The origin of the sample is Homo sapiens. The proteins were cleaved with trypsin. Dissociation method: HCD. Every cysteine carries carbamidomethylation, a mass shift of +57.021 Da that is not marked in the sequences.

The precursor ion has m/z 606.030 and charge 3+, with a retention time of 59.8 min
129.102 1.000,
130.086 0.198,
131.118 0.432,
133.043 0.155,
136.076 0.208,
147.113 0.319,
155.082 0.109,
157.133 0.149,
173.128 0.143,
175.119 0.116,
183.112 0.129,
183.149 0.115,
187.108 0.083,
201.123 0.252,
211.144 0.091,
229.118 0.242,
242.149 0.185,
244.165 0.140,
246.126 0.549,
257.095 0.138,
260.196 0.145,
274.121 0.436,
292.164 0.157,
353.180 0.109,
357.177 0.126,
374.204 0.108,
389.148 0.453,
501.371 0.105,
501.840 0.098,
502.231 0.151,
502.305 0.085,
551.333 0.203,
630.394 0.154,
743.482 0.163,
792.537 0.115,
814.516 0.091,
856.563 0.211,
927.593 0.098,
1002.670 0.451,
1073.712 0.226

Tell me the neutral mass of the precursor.
1815.068 Da; that is (m/z − 1.00728) times 3.

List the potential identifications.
{"ICLDLQAPLYKKIIK": 0.99}

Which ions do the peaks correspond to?
147.113 [y_1+], 260.196 [y_2+], 501.371 [y_4+], 792.537 [y_6+], 1002.670 [y_8+], 501.840 [y_8++], 1073.712 [y_9+], 274.121 [b_2+], 502.231 [b_4+], 129.102 [y_1-H2O+], 130.086 [y_1-NH3+], 246.126 [a_2+], 357.177 [internal DLQ], 389.148 [internal CLD], 502.305 [internal PLYK], 630.394 [internal PLYKK], 743.482 [internal PLYKKI], 133.043 [Imm-C(cam)], 136.076 [Imm-Y]

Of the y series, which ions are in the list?
y1, y2, y4, y6, y8 and y9.

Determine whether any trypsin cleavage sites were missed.
missed=2; after K11 and K12.